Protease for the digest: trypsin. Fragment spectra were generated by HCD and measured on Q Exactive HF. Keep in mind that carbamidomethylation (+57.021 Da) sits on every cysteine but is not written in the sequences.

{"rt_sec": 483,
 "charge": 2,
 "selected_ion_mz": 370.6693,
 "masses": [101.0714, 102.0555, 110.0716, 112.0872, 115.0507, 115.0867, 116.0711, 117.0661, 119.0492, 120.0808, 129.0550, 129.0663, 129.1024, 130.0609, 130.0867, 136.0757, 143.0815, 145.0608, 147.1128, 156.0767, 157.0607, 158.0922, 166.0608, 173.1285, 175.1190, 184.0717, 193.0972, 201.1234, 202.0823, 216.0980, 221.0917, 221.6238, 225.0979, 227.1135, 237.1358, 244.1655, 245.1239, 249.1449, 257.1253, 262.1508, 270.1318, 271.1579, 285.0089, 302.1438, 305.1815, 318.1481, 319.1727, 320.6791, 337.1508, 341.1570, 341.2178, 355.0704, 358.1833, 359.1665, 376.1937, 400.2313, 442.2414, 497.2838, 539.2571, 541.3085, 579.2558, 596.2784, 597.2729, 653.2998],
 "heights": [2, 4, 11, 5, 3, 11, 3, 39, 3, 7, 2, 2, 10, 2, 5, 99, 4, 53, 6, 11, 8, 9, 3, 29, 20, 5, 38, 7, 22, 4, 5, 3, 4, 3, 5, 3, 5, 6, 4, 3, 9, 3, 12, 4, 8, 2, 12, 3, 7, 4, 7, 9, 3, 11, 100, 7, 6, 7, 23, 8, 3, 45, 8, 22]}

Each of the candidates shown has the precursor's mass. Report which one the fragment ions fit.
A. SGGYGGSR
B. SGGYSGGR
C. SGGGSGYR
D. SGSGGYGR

SGGYGGSR, candidate A. Count of matched b and y ions: 10 for A, 8 for B, 7 for C and 4 for D.

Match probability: 0.99
Peak identities:
ion	m/z
imm. R-NH3	112.0872
int(GG)	115.0507
a2	117.0661
imm. Y	136.0757
b2	145.0608
y1-NH3	158.0922
y1	175.1190
b3-H2O	184.0717
int(GY-CO)	193.0972
b3	202.0823
int(GY)	221.0917
y2-NH3	245.1239
y2	262.1508
y5^2	270.1318
y3-NH3	302.1438
y7-H2O^2	318.1481
y3	319.1727
y4-H2O	358.1833
y4-NH3	359.1665
y4	376.1937
y5	539.2571
y6-NH3	579.2558
y6	596.2784
y7	653.2998